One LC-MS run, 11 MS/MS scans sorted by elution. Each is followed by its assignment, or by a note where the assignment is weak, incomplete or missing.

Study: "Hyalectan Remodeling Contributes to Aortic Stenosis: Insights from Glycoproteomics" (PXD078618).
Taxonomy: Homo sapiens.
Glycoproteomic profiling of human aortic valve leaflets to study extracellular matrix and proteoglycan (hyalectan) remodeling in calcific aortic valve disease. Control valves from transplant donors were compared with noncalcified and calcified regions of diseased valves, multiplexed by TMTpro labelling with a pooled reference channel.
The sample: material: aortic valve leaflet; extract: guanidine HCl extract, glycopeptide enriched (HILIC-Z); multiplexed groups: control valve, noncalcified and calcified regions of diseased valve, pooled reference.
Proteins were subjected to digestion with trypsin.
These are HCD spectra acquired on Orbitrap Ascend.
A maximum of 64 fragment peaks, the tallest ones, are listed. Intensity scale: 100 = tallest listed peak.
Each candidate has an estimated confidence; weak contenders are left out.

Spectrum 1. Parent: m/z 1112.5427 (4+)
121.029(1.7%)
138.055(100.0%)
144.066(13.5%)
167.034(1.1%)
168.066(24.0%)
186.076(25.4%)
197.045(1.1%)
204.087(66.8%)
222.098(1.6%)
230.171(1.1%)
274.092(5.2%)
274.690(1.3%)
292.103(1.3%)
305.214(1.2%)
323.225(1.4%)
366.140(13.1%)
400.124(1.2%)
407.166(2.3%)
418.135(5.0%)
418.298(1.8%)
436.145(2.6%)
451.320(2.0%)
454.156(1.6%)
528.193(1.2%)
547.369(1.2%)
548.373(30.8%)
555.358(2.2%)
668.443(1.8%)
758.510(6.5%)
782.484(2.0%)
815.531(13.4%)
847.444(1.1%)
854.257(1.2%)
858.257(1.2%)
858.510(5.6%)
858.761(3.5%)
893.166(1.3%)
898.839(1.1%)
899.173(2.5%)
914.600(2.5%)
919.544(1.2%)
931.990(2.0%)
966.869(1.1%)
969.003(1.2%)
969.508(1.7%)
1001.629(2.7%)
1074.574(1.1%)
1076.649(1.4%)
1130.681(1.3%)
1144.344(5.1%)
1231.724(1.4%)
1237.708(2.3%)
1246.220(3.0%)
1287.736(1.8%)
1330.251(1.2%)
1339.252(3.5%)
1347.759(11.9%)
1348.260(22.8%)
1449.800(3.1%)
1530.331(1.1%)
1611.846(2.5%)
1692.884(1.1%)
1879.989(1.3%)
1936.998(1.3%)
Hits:
* [+304.2071]-LHINHNN[+1954.7036]LTESVGPLPK[+304.2071] with an M+1 precursor (0.90)
Share of listed intensity explained: 85%; Bond coverage: 13 of 16; Neutral mass: 4446.142 Da (M+1 peak)
Marked peaks: [(451.320, "y1"), (548.373, "y2"), (274.690, "y2^2"), (758.510, "y4"), (815.531, "y5"), (914.600, "y6"), (1001.629, "y7"), (1130.681, "y8"), (1231.724, "y9"), (418.298, "b1"), (555.358, "b2"), (668.443, "b3"), (782.484, "b4"), (919.544, "b5"), (138.055, "ox HexNAc fragment"), (144.066, "ox HexNAc fragment"), (168.066, "ox HexNAc-2H2O"), (186.076, "ox HexNAc-H2O"), (204.087, "ox HexNAc"), (274.092, "ox NeuAc-H2O"), (292.103, "ox NeuAc"), (366.140, "ox HexHexNAc"), (528.193, "ox Hex2HexNAc"), (898.839, "Y1^3"), (1074.574, "Y4^3"), (1246.220, "Y0^2"), (1347.759, "Y1^2"), (1530.331, "Y3^2"), (305.214, "intact tag"), (899.173, "Y1^3 isotope"), (1348.260, "Y1^2 isotope")]

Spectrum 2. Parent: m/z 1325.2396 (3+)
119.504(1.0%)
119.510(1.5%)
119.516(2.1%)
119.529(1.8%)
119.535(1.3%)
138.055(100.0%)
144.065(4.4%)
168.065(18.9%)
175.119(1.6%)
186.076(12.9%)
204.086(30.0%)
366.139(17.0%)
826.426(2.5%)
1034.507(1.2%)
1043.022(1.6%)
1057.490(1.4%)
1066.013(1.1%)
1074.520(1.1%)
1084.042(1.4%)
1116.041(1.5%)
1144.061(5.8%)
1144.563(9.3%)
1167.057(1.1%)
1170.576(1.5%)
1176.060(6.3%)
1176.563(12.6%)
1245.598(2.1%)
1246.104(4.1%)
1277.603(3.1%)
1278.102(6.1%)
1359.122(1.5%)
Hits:
* [+304.2071]-GTFTDC[+57.0215]ALAN[+1825.6610]M[+15.9949]TEQIR (0.90)
Share of listed intensity explained: 89%; Bond coverage: 4 of 15; Neutral mass: 3972.697 Da
Marked peaks: [(175.119, "y1"), (826.426, "b5"), (1057.490, "b7"), (1170.576, "b8"), (1074.520, "y9-17"), (1144.563, "y10-18"), (138.055, "ox HexNAc fragment"), (144.065, "ox HexNAc fragment"), (168.065, "ox HexNAc-2H2O"), (186.076, "ox HexNAc-H2O"), (204.086, "ox HexNAc"), (366.139, "ox HexHexNAc"), (1176.060, "Y1^2"), (1277.603, "Y2^2"), (1176.563, "Y1^2 isotope"), (1278.102, "Y2^2 isotope")]

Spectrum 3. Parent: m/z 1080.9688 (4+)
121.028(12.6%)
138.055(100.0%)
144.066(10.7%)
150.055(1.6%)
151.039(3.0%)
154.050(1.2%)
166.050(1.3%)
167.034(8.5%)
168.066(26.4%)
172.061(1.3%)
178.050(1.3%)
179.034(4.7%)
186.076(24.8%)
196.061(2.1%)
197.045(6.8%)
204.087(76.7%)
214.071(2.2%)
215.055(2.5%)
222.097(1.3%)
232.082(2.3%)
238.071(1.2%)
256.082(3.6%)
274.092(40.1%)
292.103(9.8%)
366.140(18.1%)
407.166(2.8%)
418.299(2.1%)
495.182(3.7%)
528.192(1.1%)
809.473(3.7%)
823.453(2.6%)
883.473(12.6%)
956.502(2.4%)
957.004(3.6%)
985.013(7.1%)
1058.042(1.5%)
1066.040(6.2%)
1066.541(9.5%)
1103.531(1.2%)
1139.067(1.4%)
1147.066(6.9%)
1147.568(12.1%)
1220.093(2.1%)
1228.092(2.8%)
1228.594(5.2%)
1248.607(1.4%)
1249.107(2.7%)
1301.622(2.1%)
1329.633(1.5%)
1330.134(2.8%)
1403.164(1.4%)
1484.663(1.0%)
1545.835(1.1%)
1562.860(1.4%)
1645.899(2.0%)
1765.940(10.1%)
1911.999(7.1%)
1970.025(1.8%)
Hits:
* [+304.2071]-LYLDHNN[+2756.9891]LTR with an M+1 precursor (0.90)
Share of listed intensity explained: 82%; Bond coverage: 2 of 9; Neutral mass: 4319.846 Da (M+1 peak)
Marked peaks: [(418.299, "b1"), (809.473, "b4"), (138.055, "ox HexNAc fragment"), (144.066, "ox HexNAc fragment"), (168.066, "ox HexNAc-2H2O"), (186.076, "ox HexNAc-H2O"), (204.087, "ox HexNAc"), (274.092, "ox NeuAc-H2O"), (292.103, "ox NeuAc"), (366.140, "ox HexHexNAc"), (528.192, "ox Hex2HexNAc"), (883.473, "Y1^2"), (956.502, "Y1+Fuc^2"), (985.013, "Y2^2"), (1058.042, "Y2+Fuc^2"), (1066.040, "Y3^2"), (1147.066, "Y4^2"), (1228.092, "Y5^2"), (1562.860, "Y0"), (1765.940, "Y1"), (1911.999, "Y1+Fuc"), (957.004, "Y1+Fuc^2 isotope"), (1066.541, "Y3^2 isotope"), (1147.568, "Y4^2 isotope"), (1228.594, "Y5^2 isotope")]

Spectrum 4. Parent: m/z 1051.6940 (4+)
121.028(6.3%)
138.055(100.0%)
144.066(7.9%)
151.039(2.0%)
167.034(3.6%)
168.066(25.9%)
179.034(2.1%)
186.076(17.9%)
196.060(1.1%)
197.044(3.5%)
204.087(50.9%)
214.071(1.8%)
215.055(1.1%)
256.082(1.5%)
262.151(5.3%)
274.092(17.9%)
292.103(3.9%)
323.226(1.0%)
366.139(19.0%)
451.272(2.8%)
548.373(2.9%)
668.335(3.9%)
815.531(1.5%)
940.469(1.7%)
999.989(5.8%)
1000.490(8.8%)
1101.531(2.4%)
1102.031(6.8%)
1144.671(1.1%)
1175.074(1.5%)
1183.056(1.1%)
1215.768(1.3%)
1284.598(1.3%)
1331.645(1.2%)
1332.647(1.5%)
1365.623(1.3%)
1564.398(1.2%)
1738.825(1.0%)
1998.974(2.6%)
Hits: unassigned
Neutral mass: 4202.747 Da

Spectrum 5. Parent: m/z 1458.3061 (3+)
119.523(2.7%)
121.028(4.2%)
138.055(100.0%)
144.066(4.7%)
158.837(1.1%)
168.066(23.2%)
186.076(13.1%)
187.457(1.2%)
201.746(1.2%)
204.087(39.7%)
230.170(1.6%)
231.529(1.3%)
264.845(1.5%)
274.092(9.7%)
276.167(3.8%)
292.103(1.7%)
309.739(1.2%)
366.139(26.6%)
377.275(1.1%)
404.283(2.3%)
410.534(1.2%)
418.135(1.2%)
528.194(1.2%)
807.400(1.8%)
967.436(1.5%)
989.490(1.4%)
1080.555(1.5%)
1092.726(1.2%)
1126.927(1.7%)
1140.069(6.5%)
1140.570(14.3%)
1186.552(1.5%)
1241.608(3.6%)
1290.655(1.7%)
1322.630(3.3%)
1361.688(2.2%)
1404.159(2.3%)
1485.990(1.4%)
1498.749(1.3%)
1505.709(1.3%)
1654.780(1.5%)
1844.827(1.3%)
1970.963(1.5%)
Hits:
* [+304.2071]-VC[+57.0215]QDC[+57.0215]PLLAPLNDTR plus an N-glycan near 2296 Da; its composition is open, taking the precursor as the M+1 isotope peak (0.90)
Neutral mass: 4371.896 Da
Marked peaks: [(276.167, "y2"), (404.283, "b1"), (807.400, "b4"), (967.436, "b5"), (1290.655, "b8"), (1361.688, "b9"), (1654.780, "y14-18"), (138.055, "ox HexNAc fragment"), (144.066, "ox HexNAc fragment"), (168.066, "ox HexNAc-2H2O"), (186.076, "ox HexNAc-H2O"), (204.087, "ox HexNAc"), (366.139, "ox HexHexNAc"), (528.194, "ox Hex2HexNAc"), (1140.069, "Y1^2"), (1241.608, "Y2^2"), (1322.630, "Y3^2"), (1140.570, "Y1^2 isotope")]

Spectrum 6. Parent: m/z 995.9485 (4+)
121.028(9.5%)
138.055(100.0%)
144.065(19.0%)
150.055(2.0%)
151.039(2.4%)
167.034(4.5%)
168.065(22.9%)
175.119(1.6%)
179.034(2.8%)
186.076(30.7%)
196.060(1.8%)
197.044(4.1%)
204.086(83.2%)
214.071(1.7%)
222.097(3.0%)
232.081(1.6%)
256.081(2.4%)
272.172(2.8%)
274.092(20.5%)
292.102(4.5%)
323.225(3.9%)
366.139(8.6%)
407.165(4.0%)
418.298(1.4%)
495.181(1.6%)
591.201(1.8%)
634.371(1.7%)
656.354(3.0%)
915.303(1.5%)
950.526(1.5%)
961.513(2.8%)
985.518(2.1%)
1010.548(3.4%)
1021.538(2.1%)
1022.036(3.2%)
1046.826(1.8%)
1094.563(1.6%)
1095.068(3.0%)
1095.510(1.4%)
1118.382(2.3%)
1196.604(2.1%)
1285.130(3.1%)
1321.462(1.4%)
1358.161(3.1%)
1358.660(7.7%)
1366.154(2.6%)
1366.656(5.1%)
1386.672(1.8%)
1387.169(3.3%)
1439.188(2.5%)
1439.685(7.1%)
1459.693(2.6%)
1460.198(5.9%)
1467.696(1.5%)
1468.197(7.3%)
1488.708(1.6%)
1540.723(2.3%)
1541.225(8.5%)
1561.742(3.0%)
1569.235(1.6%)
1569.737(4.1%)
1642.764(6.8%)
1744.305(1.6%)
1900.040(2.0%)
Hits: not identified
Neutral mass: 3979.765 Da

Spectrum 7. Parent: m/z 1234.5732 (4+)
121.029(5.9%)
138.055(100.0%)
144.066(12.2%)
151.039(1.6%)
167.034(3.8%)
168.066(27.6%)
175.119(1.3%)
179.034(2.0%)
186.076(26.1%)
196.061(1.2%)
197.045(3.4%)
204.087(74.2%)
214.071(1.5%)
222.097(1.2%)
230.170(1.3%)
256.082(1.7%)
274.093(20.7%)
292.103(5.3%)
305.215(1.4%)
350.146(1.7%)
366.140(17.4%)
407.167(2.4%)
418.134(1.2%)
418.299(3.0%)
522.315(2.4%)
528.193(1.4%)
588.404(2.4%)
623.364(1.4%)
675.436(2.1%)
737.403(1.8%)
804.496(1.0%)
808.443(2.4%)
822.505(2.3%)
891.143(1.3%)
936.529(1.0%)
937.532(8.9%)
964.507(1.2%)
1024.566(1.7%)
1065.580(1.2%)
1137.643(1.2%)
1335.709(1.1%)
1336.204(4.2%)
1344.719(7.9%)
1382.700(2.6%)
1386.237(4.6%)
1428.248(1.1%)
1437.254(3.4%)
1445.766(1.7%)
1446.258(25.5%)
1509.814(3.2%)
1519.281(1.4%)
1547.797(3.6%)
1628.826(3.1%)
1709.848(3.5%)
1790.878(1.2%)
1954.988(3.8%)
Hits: unidentified
Neutral mass: 4934.264 Da

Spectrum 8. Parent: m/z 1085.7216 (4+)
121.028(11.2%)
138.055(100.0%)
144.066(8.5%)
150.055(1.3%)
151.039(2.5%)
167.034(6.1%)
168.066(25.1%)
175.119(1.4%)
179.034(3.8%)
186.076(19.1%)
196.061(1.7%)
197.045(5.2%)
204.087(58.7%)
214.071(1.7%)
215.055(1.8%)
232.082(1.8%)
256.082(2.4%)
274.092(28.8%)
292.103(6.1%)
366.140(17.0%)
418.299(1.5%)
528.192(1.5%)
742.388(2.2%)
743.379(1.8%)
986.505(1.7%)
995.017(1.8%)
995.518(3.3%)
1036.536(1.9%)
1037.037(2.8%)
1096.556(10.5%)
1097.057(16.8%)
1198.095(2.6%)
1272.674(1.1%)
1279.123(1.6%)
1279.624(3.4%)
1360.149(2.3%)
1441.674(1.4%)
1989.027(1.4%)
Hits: unknown
Neutral mass: 4338.857 Da

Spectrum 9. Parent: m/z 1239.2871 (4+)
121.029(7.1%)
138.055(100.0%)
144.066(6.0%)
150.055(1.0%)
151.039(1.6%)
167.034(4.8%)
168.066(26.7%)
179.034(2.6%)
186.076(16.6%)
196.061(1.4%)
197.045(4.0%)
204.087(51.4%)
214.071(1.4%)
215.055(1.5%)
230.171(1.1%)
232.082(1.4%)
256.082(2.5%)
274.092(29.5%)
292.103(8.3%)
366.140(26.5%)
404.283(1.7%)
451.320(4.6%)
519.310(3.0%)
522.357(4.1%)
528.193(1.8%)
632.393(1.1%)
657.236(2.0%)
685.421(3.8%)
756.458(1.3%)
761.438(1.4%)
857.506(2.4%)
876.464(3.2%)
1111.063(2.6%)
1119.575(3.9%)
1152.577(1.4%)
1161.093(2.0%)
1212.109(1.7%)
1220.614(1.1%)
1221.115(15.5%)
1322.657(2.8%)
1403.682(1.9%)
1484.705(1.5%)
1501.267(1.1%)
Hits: unknown
Neutral mass: 4953.119 Da

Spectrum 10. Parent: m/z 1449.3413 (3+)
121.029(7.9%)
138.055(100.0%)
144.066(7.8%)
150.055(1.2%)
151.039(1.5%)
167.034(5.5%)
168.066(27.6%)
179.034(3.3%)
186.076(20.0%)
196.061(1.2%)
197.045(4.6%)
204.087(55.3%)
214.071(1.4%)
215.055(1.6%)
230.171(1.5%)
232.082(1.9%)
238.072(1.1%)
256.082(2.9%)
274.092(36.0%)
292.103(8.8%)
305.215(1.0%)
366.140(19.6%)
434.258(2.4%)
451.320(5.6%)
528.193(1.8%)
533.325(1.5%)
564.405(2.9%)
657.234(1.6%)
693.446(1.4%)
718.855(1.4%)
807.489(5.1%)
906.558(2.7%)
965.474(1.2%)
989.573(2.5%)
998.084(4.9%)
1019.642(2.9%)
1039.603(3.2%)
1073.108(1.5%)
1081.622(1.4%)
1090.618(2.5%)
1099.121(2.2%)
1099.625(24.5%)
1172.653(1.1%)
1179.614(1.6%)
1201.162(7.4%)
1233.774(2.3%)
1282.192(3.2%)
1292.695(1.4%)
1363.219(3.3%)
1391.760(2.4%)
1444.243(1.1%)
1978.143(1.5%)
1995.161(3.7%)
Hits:
* [+304.2071]-EVN[+2350.8304]DTLLVNELK[+304.2071] (0.90)
Share of listed intensity explained: 86%; Bond coverage: 9 of 11; Neutral mass: 4345.002 Da
Marked peaks: [(451.320, "y1"), (564.405, "y2"), (693.446, "y3"), (807.489, "y4"), (906.558, "y5"), (1019.642, "y6"), (1233.774, "y8"), (434.258, "b1"), (533.325, "b2"), (138.055, "ox HexNAc fragment"), (144.066, "ox HexNAc fragment"), (168.066, "ox HexNAc-2H2O"), (186.076, "ox HexNAc-H2O"), (204.087, "ox HexNAc"), (274.092, "ox NeuAc-H2O"), (292.103, "ox NeuAc"), (366.140, "ox HexHexNAc"), (528.193, "ox Hex2HexNAc"), (657.234, "ox HexHexNAcNeuAc"), (998.084, "Y0^2"), (1099.625, "Y1^2"), (1172.653, "Y1+Fuc^2"), (1201.162, "Y2^2"), (1282.192, "Y3^2"), (1363.219, "Y4^2"), (1444.243, "Y5^2"), (1995.161, "Y0"), (305.215, "intact tag")]

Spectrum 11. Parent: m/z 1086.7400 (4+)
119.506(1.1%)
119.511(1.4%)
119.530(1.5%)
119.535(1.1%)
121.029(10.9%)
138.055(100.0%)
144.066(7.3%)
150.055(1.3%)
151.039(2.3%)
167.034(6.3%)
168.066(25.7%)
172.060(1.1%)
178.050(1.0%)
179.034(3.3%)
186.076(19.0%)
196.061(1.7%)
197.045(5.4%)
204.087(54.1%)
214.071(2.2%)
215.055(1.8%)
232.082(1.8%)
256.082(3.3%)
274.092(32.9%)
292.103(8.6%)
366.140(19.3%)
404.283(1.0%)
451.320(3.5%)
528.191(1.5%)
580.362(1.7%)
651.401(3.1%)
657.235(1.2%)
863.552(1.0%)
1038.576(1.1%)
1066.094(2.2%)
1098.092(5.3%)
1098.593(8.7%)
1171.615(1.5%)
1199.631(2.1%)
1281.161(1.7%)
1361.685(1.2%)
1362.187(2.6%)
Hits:
* [+304.2071]-NM[+15.9949]TLFSDLVAEK[+304.2071], glycosylated (about 2352 Da of glycan, composition uncertain) (0.90)
Neutral mass: 4342.931 Da
Marked peaks: [(451.320, "y1"), (580.362, "y2"), (651.401, "y3"), (863.552, "y5"), (138.055, "ox HexNAc fragment"), (144.066, "ox HexNAc fragment"), (168.066, "ox HexNAc-2H2O"), (186.076, "ox HexNAc-H2O"), (204.087, "ox HexNAc"), (274.092, "ox NeuAc-H2O"), (292.103, "ox NeuAc"), (366.140, "ox HexHexNAc"), (528.191, "ox Hex2HexNAc"), (657.235, "ox HexHexNAcNeuAc"), (1098.092, "Y1^2"), (1199.631, "Y2^2"), (1361.685, "Y4^2"), (1098.593, "Y1^2 isotope"), (1362.187, "Y4^2 isotope")]